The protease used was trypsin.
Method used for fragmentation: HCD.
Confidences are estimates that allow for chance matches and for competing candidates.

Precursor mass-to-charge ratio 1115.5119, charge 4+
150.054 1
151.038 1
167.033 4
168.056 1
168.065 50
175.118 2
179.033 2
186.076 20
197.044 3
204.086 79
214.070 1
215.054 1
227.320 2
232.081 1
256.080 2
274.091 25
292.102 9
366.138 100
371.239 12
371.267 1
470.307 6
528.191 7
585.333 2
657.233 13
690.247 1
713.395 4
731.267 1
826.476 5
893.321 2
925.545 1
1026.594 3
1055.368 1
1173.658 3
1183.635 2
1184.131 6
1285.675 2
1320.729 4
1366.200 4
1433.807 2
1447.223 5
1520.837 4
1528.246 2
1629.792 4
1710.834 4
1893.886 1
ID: VSNQTLSLFFTVLQDVPVR with an N-glycan of about 2296 Da, composition not settled
Est. probability: 0.90
Annotated peaks:
- oxonium HexNAc-2H2O, 168.07
- y1, 175.12
- oxonium HexNAc-H2O, 186.08
- oxonium HexNAc, 204.09
- oxonium HexHexNAc, 366.14
- y3, 371.24
- y4, 470.31
- oxonium Hex2HexNAc, 528.19
- y5, 585.33
- y6, 713.40
- y7, 826.48
- y8, 925.55
- y9, 1026.59
- y10, 1173.66
- Y1(2+), 1183.64
- Y1(2+)+i, 1184.13
- y11, 1320.73
- Y3(2+), 1366.20
- y12, 1433.81
- Y4(2+), 1447.22
- y13, 1520.84
- Y5(2+), 1528.25